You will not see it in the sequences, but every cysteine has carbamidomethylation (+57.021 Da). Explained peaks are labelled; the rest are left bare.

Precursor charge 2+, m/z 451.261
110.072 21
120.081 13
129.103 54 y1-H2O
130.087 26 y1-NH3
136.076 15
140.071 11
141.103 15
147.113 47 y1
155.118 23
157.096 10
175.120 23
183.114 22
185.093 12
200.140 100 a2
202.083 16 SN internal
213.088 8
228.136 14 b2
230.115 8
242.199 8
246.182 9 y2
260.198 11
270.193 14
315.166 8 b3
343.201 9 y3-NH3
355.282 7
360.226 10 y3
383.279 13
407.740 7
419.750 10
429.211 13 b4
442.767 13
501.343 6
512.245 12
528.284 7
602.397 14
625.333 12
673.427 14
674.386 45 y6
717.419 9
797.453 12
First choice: NISNLNVK, probability 99%
Elemental formula: C38H68N12O13 | Cleavages seen: 6 of 7 | Protein: Isoform 3 of Dystonin (DST, Q03001-3) | Species: Homo sapiens | Precursor neutral mass: 900.507 Da

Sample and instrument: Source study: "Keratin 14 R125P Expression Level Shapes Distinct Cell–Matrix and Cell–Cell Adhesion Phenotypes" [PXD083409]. Species sampled: Homo sapiens. Experimental condition: material: integrin adhesion complexes from keratinocytes; time: 72 h culture; extract: DTBP-crosslinked integrin adhesion complex isolation, in-gel trypsin digestion. Cleavage enzyme: trypsin. Acquisition was done on Q Exactive HF.